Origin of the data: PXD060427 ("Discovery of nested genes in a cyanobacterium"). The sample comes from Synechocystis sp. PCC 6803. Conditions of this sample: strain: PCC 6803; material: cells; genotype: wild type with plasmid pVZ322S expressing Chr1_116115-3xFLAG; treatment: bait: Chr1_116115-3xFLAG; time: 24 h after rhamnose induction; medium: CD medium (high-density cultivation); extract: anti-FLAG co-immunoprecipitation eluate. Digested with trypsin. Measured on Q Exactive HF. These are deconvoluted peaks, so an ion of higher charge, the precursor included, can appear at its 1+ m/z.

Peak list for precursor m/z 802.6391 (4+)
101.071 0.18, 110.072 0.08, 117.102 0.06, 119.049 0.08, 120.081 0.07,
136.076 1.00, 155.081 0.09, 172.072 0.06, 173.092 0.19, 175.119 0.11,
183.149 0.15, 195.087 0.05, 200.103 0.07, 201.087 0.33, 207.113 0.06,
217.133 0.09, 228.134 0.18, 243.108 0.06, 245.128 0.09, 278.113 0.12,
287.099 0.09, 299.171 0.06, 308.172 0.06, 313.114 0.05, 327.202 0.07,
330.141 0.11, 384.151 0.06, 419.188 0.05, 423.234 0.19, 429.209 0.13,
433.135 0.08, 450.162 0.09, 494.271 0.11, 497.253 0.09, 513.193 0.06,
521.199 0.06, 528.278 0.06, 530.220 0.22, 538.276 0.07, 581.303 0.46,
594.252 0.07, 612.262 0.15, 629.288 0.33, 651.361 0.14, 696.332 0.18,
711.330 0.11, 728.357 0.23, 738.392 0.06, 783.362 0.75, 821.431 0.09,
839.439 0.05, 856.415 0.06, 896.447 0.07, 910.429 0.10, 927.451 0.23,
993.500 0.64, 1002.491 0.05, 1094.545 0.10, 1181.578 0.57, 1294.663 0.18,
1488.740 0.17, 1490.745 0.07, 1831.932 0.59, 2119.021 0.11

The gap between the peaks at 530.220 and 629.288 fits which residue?
The spacing comes out at 99.068. That corresponds to valine (V), residue mass 99.068.

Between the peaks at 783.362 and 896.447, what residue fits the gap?
Gap of 113.085 observed, consistent with residue mass 113.084 for leucine or isoleucine (L/I).

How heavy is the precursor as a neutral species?
3206.527 Da; that is (m/z − 1.00728) times 4.

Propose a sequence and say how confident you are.
#1 AESNQVVQAYNGDPFVGHLSTPISDSAFTR 0.99

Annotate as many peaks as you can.
| m/z | ion |
|---|---|
| 175.119 | y1 |
| 423.234 | y3 |
| 494.271 | y4 |
| 581.303 | y5 |
| 696.332 | y6 |
| 783.362 | y7 |
| 896.447 | y8 |
| 993.500 | y9 |
| 497.253 | y9^2 |
| 1094.545 | y10 |
| 1181.578 | y11 |
| 1294.663 | y12 |
| 1488.740 | y14 |
| 1831.932 | y17 |
| 1002.491 | y19^2 |
| 201.087 | b2 |
| 530.220 | b5 |
| 629.288 | b6 |
| 728.357 | b7 |
| 856.415 | b8 |
| 927.451 | b9 |
| 384.151 | b4-H2O |
| 513.193 | b5-NH3 |
| 612.262 | b6-NH3 |
| 711.330 | b7-NH3 |
| 910.429 | b9-NH3 |
| 173.092 | a2 |
| 172.072 | internal NG |
| 195.087 | internal GH |
| 200.103 | internal QA |
| 217.133 | internal PF-CO |
| 228.134 | internal QV |
| 243.108 | internal NQ |
| 245.128 | internal PF |
| 278.113 | internal YN |
| 287.099 | internal NGD |
| 299.171 | internal VQA |
| 308.172 | internal GHL |
| 327.202 | internal QVV |
| 330.141 | internal SNQ |
| 429.209 | internal SNQV |
| 450.162 | internal YNGD |
| 538.276 | internal PFVGH |
| 651.361 | internal PFVGHL |
| 101.071 | imm(Q) |
| 110.072 | imm(H) |
| 120.081 | imm(F) |
| 136.076 | imm(Y) |

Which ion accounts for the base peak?
The annotation at m/z 136.076 is imm(Y), which stands for the immonium ion of tyrosine.

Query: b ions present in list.
b2, b5, b6, b7, b8 and b9.

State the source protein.
Photosystem I reaction center subunit XI (psaL, P37277), residues 2 to 31.

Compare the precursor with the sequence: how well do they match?
Error +0.1 ppm vs. calculated m/z 802.6390.